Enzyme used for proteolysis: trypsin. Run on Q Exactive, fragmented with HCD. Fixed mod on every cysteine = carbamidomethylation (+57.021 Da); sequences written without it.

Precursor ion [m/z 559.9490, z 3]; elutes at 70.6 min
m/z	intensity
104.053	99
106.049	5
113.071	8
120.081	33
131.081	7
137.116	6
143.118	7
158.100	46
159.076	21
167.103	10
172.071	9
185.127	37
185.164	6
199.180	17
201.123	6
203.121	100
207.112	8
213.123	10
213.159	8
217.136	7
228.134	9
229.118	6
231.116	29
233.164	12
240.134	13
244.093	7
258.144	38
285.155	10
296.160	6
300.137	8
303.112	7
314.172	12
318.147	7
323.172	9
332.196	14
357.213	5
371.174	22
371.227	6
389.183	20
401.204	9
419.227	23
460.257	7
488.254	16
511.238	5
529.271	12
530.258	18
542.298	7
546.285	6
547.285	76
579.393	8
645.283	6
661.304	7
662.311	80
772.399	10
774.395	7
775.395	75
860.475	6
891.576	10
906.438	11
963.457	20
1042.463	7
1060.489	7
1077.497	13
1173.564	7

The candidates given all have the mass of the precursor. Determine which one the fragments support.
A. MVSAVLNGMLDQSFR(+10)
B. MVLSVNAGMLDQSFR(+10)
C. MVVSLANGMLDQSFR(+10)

A
Matched b and y ions stand at 14 for A, 10 for B and 11 for C.

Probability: 0.99
Assignments: 203.121 -> a2, 104.053 -> Imm-M, 662.311 -> y5, 547.285 -> y4, 775.395 -> y6, 258.144 -> internal VSA, 185.127 -> y1, 120.081 -> Imm-F, 231.116 -> b2, 419.227 -> y3, 371.174 -> b4-H2O, 159.076 -> internal SA, 963.457 -> y8, 389.183 -> b4, 530.258 -> y4-NH3, 488.254 -> b5, 332.196 -> y2, 1077.497 -> y9, 240.134 -> internal VSA-H2O, 529.271 -> y4-H2O, 906.438 -> y7, 285.155 -> internal LNG, 772.399 -> b8, 172.071 -> internal NG, 228.134 -> internal LN, 300.137 -> b3-H2O, 213.159 -> internal VL, 131.081 -> internal SA-CO, 244.093 -> internal DQ, 318.147 -> b3, 460.257 -> a5, 303.112 -> internal NGM, 1173.564 -> y10-NH3, 371.227 -> internal SAVL, 185.164 -> internal VL-CO, 201.123 -> internal LD-CO, 229.118 -> internal LD, 645.283 -> y5-NH3, 357.213 -> internal VSAV